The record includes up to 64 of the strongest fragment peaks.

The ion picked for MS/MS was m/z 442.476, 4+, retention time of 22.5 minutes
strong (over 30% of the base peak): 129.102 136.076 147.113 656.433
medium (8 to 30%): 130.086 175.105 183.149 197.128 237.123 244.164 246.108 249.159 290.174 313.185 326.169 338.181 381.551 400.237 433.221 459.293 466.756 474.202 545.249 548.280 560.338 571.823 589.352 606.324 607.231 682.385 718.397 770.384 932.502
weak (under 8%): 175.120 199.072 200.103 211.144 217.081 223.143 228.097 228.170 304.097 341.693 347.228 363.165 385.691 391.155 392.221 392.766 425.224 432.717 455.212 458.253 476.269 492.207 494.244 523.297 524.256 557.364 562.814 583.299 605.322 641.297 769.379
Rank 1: SGTYTDPIDEKTPSKK (very likely, 90%)
PTMs: none
Chemical formula: C76H123N19O29
Calculated mass: 1765.8734 Da
Share of listed intensity explained: 46%
Residues the ladder does not order: S1-T3, Y4-D6, D9-K11, P13-K15
Fragment matches: {"129.102": "y1-H2O", "130.086": "y1-NH3", "136.076": "immonium Y", "147.113": "y1", "228.097": "b3-H2O", "246.108": "b3", "313.185": "internal PSK", "326.169": "internal DPI", "381.551": "y10+++", "400.237": "y7-H2O++", "455.212": "internal PIDE", "459.293": "y4", "466.756": "y8++", "492.207": "b5-H2O", "523.297": "y9++", "560.338": "y5", "562.814": "y10-H2O++", "571.823": "y10++", "607.231": "b6-H2O", "932.502": "y8"}

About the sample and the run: The sample was obtained from Maribacter sp. MAR_2009_72. Conditions of this sample: strain: MAR_2009_72 (DSM 29384); material: cells; medium: HaHa_100V with 0.3 g/L casamino acids; treatment: galactose; dose: 2 g/L; time: harvest at OD600 0.25. Peptides were generated by digestion with trypsin. For these measurements the instrument was Q Exactive HF and fragmentation was done by HCD.